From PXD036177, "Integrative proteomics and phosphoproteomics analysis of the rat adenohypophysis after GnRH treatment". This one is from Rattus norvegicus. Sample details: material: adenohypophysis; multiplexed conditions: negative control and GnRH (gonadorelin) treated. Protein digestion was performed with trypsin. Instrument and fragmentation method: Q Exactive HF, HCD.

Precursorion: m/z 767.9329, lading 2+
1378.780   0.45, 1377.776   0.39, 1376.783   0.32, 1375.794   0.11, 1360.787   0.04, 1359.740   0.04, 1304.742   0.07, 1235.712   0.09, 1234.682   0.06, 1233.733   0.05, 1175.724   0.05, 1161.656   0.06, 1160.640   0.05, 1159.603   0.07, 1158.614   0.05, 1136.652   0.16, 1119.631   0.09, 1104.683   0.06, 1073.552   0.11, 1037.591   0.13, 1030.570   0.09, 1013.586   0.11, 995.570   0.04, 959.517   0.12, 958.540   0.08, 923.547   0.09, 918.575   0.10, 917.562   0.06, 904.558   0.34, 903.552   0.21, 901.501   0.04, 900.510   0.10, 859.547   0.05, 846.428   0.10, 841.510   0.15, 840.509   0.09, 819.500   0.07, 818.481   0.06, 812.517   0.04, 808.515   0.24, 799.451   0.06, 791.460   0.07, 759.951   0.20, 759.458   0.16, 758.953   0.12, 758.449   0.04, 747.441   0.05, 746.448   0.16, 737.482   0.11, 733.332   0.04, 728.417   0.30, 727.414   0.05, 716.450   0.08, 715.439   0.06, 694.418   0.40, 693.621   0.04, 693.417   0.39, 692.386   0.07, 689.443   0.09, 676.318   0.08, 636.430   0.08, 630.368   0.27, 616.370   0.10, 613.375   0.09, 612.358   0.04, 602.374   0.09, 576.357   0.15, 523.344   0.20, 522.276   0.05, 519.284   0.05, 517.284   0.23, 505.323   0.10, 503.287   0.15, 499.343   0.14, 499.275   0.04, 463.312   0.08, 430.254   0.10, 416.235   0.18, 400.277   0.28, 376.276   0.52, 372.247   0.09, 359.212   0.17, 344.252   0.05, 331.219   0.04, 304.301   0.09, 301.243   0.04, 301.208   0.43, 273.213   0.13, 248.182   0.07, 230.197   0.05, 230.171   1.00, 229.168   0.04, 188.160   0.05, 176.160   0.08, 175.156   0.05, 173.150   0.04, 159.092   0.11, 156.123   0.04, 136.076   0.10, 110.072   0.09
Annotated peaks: 376.276: y1 | 505.323: y2 | 576.357: y3 | 689.443: y4 | 859.547: y6 | 1119.631: y8 | 301.208: b1 | 416.235: b2 | 676.318: b4 | 733.332: b5 | 846.428: b6 | 959.517: b7 | 1159.603: b9 | 273.213: a1 | 519.284: a3 | 230.171: whole tag
Putative peptide: (+229.16)-ADMEGLIAEK(+229.16) (secure)
Formula: C61[13C]8H117N13[15N]2O21S | Calculated monoisotopic mass: 1533.8478 Da | Error: +2.2 ppm | Explained intensity: 25% | Protein match: Golgin subfamily A member 4 (Golga4, Q5U4E6) | Location: 1352-1361 | Protein's organism: Rattus norvegicus | Observed mass: 1533.851 Da
Probably mixed in: (+229.16)-AVVNDATIFK(+229.16) [z=2] - 400.277: b2 | 499.343: b3 | 523.344: y2 | 636.430: y3 | 728.417: b5 | 737.482: y4 | 799.451: b6 | 808.515: y5 | 923.547: y6 | 1013.586: b8 | 1037.591: y7 | 1136.652: y8